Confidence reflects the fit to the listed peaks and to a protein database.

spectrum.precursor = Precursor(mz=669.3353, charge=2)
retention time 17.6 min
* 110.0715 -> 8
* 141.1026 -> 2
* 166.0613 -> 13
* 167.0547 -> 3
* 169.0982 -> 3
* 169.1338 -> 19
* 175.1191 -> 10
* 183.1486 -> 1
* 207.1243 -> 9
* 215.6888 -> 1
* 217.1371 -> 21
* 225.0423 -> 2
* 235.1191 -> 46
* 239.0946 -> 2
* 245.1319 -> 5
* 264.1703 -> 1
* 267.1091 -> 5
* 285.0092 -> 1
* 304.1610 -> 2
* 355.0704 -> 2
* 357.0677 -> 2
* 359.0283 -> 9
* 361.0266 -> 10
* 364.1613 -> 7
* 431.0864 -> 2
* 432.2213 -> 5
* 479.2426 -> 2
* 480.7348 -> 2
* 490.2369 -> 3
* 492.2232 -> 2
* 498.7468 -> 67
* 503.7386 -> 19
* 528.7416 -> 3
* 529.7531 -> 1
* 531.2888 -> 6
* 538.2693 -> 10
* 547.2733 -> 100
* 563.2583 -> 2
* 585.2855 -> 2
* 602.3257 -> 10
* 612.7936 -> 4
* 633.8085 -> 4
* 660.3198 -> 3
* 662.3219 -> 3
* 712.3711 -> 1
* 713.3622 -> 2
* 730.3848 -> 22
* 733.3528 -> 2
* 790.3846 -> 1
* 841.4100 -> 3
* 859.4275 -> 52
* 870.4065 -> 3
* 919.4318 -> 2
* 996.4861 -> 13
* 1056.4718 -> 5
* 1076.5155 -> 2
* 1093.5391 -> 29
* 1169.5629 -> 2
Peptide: LMPHEQAVQER 0.99
Mods: none | Elemental formula: C56H92N18O18S | Mass error: +0.2 ppm | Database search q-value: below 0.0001 | Species: Frankia alni | Neutral mass: 1336.656 Da
Peak annotations: {"110.0715": "imm(H)", "175.1191": "y1", "207.1243": "int(PH-CO)", "217.1371": "a2", "235.1191": "int(PH)", "245.1319": "b2", "267.1091": "int(HE)", "304.1610": "y2", "364.1613": "int(PHE)", "432.2213": "y3", "479.2426": "b4", "490.2369": "y8-NH3++", "492.2232": "int(PHEQ)", "498.7468": "y8++", "531.2888": "y4", "538.2693": "y9-H2O++", "547.2733": "y9++", "563.2583": "int(PHEQA)", "602.3257": "y5", "612.7936": "y10++", "662.3219": "int(PHEQAV)", "712.3711": "y6-H2O", "713.3622": "y6-NH3", "730.3848": "y6", "841.4100": "y7-H2O", "859.4275": "y7", "996.4861": "y8", "1076.5155": "y9-NH3", "1093.5391": "y9"}
Likely interfering peptide: APIGEHDENISR [z=2] - b2 169.0982, y6 733.3528, y7 870.4065, y9 1056.4718, y10 1169.5629

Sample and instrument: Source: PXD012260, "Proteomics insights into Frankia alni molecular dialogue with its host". Species: Frankia alni ACN14a. Conditions of this sample: strain: ACN14a. Proteolytic enzyme: trypsin. Tandem mass spectra were obtained on Q Exactive.